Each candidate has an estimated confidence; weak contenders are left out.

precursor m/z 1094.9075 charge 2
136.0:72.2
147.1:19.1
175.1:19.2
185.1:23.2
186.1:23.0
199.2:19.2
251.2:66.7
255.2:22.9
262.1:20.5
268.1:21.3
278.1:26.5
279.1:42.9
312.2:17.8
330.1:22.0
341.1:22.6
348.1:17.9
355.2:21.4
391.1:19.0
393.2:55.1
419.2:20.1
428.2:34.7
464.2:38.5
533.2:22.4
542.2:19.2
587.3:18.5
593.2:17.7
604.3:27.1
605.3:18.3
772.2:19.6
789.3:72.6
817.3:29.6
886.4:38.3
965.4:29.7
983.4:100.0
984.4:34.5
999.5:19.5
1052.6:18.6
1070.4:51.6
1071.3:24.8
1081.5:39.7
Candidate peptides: no peptide assigned
Measured neutral mass: 2187.800 Da

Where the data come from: Derived from Mus musculus. Mass spectrometer: Orbitrap Fusion Lumos. The fragment scans are low resolution (about ±0.5 m/z).